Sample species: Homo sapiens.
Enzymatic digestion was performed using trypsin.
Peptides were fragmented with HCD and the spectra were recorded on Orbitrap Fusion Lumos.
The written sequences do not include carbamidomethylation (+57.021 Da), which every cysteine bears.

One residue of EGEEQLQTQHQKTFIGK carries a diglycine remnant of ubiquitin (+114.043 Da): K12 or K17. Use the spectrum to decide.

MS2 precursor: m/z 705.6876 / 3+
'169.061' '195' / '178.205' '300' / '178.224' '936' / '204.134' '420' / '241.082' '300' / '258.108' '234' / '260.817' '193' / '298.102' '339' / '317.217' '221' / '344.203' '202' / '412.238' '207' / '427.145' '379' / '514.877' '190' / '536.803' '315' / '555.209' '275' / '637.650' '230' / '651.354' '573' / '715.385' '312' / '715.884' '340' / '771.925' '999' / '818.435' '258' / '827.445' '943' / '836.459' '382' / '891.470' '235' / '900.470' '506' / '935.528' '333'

The signal assigned to y2 at 204.134 and y3 at 317.217 is compatible with K12 and not with K17. It is on K12, making the peptide EGEEQLQTQHQK(gg)TFIGK.

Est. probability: 98%
Matched peaks: y12++ = 771.925, y13-NH3++ = 827.445, y10++ = 651.354, y14++ = 900.470, y2 = 204.134, b4-H2O = 427.145, y11++ M+1 = 715.884, b3-H2O = 298.102, y7 = 935.528, y8++ = 536.803, y11++ = 715.385, b5-H2O = 555.209, y14-H2O++ = 891.470, internal EQ = 258.108, y3 = 317.217, b2-H2O = 169.061